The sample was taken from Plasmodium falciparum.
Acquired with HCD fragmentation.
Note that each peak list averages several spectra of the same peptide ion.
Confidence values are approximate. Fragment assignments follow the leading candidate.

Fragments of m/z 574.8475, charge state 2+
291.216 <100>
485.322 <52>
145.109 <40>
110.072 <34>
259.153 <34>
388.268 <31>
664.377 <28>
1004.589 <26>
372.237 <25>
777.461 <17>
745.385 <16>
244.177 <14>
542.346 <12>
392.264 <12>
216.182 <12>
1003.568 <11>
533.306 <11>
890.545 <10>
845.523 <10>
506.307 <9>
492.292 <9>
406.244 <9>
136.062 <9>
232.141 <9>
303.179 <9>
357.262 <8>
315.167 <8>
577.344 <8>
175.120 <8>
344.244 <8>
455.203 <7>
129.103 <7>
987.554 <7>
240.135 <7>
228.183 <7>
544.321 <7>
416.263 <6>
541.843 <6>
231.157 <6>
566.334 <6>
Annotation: 291.216 -> y1 +K(itraq4); 392.264 -> y2 +T; 506.307 -> y3 +N; 577.344 -> y4 +A; 664.377 -> y5 +S; 777.461 -> y6 +I; 890.545 -> y7 +I; 259.153 -> b1 +(itraq4)-N; 372.237 -> b2 +I; 485.322 -> b3 +I; 231.157 -> a1; 344.244 -> a2; 566.334 -> p-NH3++; 145.109 -> cleaved tag
Proposed peptides:
1. (itraq4)-NIISANTK(itraq4)	0.99
Formula: C44[13C]6H89N13[15N]2O15
Order taken from the database: none